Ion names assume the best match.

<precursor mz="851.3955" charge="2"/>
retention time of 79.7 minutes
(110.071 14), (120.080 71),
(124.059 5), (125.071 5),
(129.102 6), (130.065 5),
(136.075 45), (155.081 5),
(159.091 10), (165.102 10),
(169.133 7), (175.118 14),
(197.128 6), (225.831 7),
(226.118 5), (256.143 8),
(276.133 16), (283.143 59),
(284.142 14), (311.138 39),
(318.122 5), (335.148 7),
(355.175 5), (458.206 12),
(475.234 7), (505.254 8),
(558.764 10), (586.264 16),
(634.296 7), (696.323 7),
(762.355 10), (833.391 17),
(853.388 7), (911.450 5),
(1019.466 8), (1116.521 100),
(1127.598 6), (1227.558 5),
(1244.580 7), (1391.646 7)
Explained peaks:
175.118	y1
335.148	y2
505.254	y4
634.296	y5
762.355	y6
833.391	y7
1019.466	y8
1116.521	y9
558.764	y9(2+)
1244.580	y10
1391.646	y11
696.323	y11(2+)
311.138	b2
458.206	b3
586.264	b4
318.122	y2-NH3
1227.558	y10-NH3
283.143	a2
226.118	internal QP
276.133	internal FQ
355.175	internal PWA
120.080	F immonium
136.075	Y immonium
159.091	W immonium
Suggested sequence: FYFQPWAQEAVC[+57.0215]R, probability 0.99
Formula: C80H108N20O20S | Calculated mass: 1700.7769 Da | Explained intensity: 81% | Cleavages seen: 10 of 12 | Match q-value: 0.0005 | Protein match: SWI/SNF-related matrix-associated actin-dependent regulator of chromatin subfamily D member 1 (SMARCD1, Q96GM5) | Residues: 481-493 | Organism: Homo sapiens | Termini: one end was not made by the enzyme | Order not fixed by the main ion series: F1-Y2, A10-V11

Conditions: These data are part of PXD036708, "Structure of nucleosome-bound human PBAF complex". The sample was sourced from Homo sapiens. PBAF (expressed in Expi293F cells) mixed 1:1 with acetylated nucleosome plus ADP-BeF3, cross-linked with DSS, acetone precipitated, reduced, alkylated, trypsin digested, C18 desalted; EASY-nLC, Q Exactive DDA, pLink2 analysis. The sample: strain: Expi293F; material: purified recombinant PBAF complex bound to acetylated nucleosome; treatment: DSS cross-linking with ADP-BeF3. Digestion protease: trypsin. Mass spectrometer Q Exactive, fragmentation HCD.